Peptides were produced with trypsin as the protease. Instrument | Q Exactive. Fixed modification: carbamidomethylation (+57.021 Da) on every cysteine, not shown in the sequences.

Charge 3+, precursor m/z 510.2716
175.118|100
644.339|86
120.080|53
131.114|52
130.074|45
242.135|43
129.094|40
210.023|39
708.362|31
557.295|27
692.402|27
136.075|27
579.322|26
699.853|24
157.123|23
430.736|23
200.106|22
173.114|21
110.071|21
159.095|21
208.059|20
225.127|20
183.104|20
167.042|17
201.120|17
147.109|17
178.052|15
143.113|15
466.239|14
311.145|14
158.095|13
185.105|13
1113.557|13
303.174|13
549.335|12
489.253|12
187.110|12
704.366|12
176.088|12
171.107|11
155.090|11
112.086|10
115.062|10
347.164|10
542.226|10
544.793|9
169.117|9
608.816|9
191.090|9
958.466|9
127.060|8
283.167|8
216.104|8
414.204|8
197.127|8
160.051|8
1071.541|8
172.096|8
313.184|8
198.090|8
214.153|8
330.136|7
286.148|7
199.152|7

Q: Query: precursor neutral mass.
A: It is 1527.793 Da, since (m/z − 1.00728) × 3 gives that value.

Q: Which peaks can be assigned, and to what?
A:
mz,ion
112.086,imm. R-NH3
120.080,imm. F
175.118,y1
214.153,a2
313.184,b3
330.136,y3-NH3
347.164,y3
430.736,y7++
544.793,y9++
557.295,y5
608.816,y10++
644.339,y11++
699.853,y12-NH3++
704.366,y6
708.362,y12++
958.466,y8-NH3
1071.541,y9-NH3

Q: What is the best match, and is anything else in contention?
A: {"IQAQIDRFPIGDR": "90%"}

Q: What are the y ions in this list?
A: y1, y3, y5, y6, y7, y9, y10, y11 and y12.